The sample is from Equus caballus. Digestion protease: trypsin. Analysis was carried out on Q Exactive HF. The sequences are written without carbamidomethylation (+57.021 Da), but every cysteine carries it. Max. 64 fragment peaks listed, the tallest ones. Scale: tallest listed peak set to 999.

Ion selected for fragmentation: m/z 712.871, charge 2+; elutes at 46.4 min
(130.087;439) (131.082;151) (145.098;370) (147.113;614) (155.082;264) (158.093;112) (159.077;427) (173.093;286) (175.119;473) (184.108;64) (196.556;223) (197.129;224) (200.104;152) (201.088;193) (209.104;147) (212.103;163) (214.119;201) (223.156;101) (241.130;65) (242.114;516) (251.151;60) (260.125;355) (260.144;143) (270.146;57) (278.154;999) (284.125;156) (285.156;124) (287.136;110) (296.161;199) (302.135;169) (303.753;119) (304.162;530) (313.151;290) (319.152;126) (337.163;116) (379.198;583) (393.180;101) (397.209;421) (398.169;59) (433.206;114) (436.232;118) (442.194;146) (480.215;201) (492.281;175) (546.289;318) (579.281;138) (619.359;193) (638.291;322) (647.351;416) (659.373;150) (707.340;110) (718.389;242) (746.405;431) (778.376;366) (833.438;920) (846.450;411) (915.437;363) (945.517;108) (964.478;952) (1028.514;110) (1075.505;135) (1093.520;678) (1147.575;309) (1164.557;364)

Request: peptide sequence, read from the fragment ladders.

Precursor neutral mass is 1423.727 Da (m/z 712.871, charge state 2+).

The y ladder begins at 19.018 (water plus a proton) and is read from the C-terminus:
y1 147.113: +128.095 = K
y2 278.154: +131.041 = M
y3 393.180: +115.026 = D
y4 480.215: +87.035 = S
y5 579.281: +99.066 = V
y6 707.340: +128.059 = Q
y7 778.376: +71.036 = A
y8 915.437: +137.061 = H
y9 1028.514: +113.077 = L/I
Last y -> MH+ (whole peptide): 396.22 = a gap, not read here

b ions: N-terminus first, starting mass one proton (1.007):
b? 296.161: +295.154 = a gap, not read here
b? 397.209: +101.048 = T
b? 647.351: +250.142 = possibly H + L/I
b? 718.389: +71.038 = A
b? 846.450: +128.061 = Q
b? 945.517: +99.067 = V
b? 1147.575: +202.058 = possibly A + M, or D + S
Remaining mass between the last b ion and MH+ - H2O: 259.15 = possibly K + M

What the steps support is <gap 295.154>TLHAQVSDMK; they leave the rest open. I and L are not distinguished.

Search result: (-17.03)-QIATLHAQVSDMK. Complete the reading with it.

295.154: (-17.03)-QIA, 295.153 by calculation
Total: 1423.713 Da calculated, 1423.727 Da from the precursor.

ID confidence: 90%
Ions assigned: 130.087 [y1-NH3] | 147.113 [y1] | 197.129 [a2] | 260.144 [y2-H2O] | 278.154 [y2] | 284.125 [int. VSD-H2O] | 296.161 [b3] | 302.135 [int. VSD] | 337.163 [int. HAQ] | 379.198 [b4-H2O] | 393.180 [y3] | 397.209 [b4] | 436.232 [int. HAQV] | 480.215 [y4] | 492.281 [b5-H2O] | 579.281 [y5] | 619.359 [a6] | 647.351 [b6] | 707.340 [y6] | 718.389 [b7] | 778.376 [y7] | 846.450 [b8] | 915.437 [y8] | 945.517 [b9] | 1028.514 [y9] | 1147.575 [b11]
Probable second peptide in the scan: TGTAEMSSILEER, 2+, precursor 712.34. Ions: 159.077 [b2] | 175.119 [y1] | 260.125 [b3] | 304.162 [y2] | 433.206 [y3] | 546.289 [y4] | 659.373 [y5] | 746.405 [y6] | 833.438 [y7] | 964.478 [y8] | 1093.520 [y9] | 1164.557 [y10]